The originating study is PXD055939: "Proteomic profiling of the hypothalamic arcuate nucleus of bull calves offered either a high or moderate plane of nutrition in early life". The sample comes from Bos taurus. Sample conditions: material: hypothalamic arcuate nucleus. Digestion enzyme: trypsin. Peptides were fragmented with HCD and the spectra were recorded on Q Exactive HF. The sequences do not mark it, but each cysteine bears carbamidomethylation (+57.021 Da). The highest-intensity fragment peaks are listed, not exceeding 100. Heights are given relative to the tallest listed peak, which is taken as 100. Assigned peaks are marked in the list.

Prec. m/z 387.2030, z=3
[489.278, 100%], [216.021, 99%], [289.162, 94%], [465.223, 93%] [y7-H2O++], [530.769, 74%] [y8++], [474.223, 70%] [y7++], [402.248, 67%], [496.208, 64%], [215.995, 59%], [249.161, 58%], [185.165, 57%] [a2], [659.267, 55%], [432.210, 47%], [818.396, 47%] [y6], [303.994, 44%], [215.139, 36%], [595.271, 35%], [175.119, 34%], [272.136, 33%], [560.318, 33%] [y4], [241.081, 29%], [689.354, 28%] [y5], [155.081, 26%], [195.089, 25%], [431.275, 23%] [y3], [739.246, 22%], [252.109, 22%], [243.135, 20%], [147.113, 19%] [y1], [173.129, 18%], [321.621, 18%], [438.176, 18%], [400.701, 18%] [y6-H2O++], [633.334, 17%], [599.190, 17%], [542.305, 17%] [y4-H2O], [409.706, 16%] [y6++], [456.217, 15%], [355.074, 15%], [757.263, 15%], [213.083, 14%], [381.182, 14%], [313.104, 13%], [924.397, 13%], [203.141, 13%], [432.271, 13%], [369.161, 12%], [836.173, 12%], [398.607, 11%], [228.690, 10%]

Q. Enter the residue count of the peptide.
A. 9 residues long.

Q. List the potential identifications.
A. VLEEEEQRK (0.99)

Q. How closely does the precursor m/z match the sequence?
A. The mass error is -0.8 ppm, as the calculated m/z is 387.2033.

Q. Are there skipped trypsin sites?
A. missed=1; after R8.

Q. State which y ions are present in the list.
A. y1, y3, y4, y5, y6, y7 and y8.

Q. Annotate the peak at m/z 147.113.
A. That peak, m/z 147.113, is y1: the last residue (K), charge 1+.